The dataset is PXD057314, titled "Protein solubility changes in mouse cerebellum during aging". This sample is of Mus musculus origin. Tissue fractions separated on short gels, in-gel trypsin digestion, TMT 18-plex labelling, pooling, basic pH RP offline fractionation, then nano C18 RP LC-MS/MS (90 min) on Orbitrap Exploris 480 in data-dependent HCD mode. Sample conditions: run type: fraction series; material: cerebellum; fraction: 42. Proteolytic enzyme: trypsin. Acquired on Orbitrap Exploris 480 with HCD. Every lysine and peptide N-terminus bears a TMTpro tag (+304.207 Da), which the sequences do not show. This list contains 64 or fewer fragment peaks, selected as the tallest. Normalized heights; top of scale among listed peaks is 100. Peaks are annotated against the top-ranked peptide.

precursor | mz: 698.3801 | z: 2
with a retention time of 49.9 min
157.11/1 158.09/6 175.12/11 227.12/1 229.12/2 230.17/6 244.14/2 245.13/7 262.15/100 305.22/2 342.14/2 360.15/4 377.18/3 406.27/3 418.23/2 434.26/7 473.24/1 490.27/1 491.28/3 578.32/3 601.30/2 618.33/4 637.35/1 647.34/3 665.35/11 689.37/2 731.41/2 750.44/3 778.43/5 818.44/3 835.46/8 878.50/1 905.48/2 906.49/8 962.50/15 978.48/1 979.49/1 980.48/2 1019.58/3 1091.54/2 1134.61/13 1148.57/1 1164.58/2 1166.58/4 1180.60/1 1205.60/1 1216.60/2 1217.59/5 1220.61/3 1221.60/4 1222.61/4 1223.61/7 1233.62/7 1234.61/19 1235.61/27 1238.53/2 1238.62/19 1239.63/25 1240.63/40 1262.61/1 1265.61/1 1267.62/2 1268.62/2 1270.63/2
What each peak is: y1 +R (175.12), y2 +S (262.15), y3 +D (377.18), y4 +I (490.27), y6 +GA (618.33), y7 +I (731.41), y8 +S (818.44), y9 +S (905.48), y10 +G (962.50), b1 +E (434.26), b2 +G (491.28), b3 +S (578.32), b4 +S (665.35), b5 +I (778.43), b6 +G (835.46), b7 +A (906.49), b8 +I (1019.58), b9 +D (1134.61), y1-18 (157.11), y1-17 (158.09), y2-18 (244.14), y2-17 (245.13), y3-17 (360.15), y4-17 (473.24), y6-17 (601.30), b4-18 (647.34), a1 (406.27), a4 (637.35), a5 (750.44), a7 (878.50), parent-18^2 (689.37), int(ID) (229.12), intact tag (305.22)
Plausible peptides:
* EGSSIGAIDSR (high)
Modifications: only the fixed ones; Formula: C51[13C]7H99N15[15N]2O22; Error: +9.3 ppm; Share of listed intensity explained: 55%; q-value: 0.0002; Measured neutral mass: 1394.746 Da; Order not fixed by the main ion series: none